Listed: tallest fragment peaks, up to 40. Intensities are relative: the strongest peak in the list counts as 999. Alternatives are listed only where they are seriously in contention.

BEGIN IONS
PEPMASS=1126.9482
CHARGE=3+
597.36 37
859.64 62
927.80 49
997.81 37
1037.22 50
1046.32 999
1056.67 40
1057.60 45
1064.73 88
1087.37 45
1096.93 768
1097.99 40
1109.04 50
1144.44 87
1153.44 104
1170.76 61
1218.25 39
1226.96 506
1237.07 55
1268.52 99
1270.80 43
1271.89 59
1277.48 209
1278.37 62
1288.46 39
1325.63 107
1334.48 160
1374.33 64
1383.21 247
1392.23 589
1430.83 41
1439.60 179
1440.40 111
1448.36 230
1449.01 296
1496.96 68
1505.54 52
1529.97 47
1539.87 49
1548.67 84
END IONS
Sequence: GLLSIIDNTFLTPYLSTPLAEGADIVLHSATK(+8.01) (fairly high, 90%)
Theoretical neutral mass: 3377.8214 Da; Precursor error: +0.4 ppm; Bond coverage: 9 of 31; Protein match: homocysteine desulfhydrase (NWMN_0351, A0A0H3KEB2); Protein positions: 162-193; Neutral mass: 3377.823 Da; Order not shown by the fragments: G1-I5, P13-T17, P18-K32
What each peak is: 1529.97 [y15] | 1046.32 [y20²⁺] | 1096.93 [y21²⁺] | 1153.44 [y22²⁺] | 1226.96 [y23²⁺] | 1277.48 [y24²⁺] | 1334.48 [y25²⁺] | 1448.36 [y27²⁺] | 597.36 [b6] | 1037.22 [y20-H2O²⁺] | 1056.67 [b10-H2O] | 1170.76 [b11-NH3] | 1270.80 [b12-H2O] | 1144.44 [y22-H2O²⁺ or y22-NH3²⁺] | 1268.52 [y24-H2O²⁺ or y24-NH3²⁺] | 1325.63 [y25-H2O²⁺ or y25-NH3²⁺] | 1383.21 [y26-NH3²⁺ or y26-H2O²⁺] | 1439.60 [y27-H2O²⁺ or y27-NH3²⁺] | 1548.67 [y29²⁺ or b14]

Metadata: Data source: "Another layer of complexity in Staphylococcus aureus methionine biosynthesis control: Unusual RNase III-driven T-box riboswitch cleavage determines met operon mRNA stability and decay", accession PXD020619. The sample was prepared from Staphylococcus aureus subsp. aureus str. Newman. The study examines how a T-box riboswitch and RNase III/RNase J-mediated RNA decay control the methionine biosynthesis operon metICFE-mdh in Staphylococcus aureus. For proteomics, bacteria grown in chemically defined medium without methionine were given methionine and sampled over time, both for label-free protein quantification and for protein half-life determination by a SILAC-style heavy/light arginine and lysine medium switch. The sample: strain: Newman; material: cells; medium: chemically defined medium without methionine; treatment: methionine addition after methionine deprivation; dose: 10 mM methionine. Protein digestion was performed with trypsin. Fragment masses are of low resolution, good to about 0.5 m/z.